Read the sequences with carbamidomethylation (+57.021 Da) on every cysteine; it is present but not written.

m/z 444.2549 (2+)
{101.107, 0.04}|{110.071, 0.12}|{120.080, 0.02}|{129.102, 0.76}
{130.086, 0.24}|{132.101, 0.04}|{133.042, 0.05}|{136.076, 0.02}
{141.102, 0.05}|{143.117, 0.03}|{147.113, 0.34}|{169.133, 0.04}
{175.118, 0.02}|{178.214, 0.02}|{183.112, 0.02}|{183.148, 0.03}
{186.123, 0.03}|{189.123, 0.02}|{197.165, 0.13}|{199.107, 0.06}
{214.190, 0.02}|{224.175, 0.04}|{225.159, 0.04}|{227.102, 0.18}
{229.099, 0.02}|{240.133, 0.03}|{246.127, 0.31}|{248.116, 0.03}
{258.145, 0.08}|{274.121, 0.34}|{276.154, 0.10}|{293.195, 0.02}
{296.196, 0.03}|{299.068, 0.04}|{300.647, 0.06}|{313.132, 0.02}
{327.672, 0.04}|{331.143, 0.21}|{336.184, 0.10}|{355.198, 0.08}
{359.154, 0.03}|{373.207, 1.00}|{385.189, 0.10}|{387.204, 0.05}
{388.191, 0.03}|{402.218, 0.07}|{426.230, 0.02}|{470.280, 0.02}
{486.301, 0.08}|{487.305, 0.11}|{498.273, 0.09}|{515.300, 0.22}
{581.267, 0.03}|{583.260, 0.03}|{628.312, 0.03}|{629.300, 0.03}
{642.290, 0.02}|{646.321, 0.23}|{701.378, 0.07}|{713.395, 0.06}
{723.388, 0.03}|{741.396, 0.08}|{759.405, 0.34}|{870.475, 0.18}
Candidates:
- KLCIPEK, 0.80
- KICLPEK, 0.20
Leucine and isoleucine cannot be told apart here.
Fragment matches for the leading candidate:
a1+ 101.107
y1-H2O+ 129.102
y1-NH3+ 130.086
imm C(cam) 133.042
y1+ 147.113
internal PE-CO 199.107
a2+ 214.190
b2-H2O+ 224.175
b2-NH3+ 225.159
internal PE 227.102
internal LC-CO 246.127
y2-H2O+ 258.145
internal LC 274.121
y2+ 276.154
y3-H2O+ 355.198
y3+ 373.207
b3-NH3+ 385.189
internal LCI 387.204
b3+ 402.218
a4+ 487.305
b4-NH3+ 498.273
b4+ 515.300
y5-H2O+ 628.312
y5-NH3+ 629.300
y5+ 646.321
b6-H2O+ 723.388
b6+ 741.396
y6+ 759.405

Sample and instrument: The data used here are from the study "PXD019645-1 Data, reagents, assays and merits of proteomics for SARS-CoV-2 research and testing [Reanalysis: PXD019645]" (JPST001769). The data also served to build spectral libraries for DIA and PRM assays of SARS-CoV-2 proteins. Digested with trypsin. MS/MS acquired on Orbitrap Fusion Lumos.